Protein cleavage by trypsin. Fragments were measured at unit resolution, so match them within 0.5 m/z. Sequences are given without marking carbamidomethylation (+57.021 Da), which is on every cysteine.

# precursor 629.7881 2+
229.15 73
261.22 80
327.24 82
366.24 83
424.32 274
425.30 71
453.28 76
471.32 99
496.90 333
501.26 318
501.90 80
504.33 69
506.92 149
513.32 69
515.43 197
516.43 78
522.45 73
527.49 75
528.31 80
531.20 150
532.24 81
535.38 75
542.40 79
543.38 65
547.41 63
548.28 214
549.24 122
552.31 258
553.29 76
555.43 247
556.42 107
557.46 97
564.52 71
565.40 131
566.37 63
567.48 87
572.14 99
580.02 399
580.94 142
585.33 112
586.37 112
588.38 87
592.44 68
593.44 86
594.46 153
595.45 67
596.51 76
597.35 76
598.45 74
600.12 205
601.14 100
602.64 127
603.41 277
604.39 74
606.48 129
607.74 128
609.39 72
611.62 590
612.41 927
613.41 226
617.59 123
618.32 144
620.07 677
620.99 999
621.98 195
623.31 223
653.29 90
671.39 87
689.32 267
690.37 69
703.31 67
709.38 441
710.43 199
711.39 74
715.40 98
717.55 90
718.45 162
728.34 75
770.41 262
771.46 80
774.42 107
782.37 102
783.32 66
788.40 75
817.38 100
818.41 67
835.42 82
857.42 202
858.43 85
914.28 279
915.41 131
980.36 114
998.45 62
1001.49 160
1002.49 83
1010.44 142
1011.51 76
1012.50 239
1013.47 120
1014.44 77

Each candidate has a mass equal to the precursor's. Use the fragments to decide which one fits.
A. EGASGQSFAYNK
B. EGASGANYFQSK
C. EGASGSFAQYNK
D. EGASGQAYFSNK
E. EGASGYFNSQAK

Which one? C, EGASGSFAQYNK. Matched b and y ions per candidate: 10 for A, 5 for B, 12 for C, 8 for D and 6 for E.

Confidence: 0.99
Explained peaks:
261.22: y2
424.32: y3
552.31: y4
623.31: y5
770.41: y6
857.42: y7
1001.49: y9
501.26: y9++
565.40: y11++
835.42: b9
998.45: b10
327.24: b4-H2O
618.32: b7-H2O
689.32: b8-H2O
817.38: b9-H2O
620.99: precursor-H2O++
425.30: y3 M+1
553.29: y4 M+1
690.37: b8-H2O M+1
771.46: y6 M+1
858.43: y7 M+1
1002.49: y9 M+1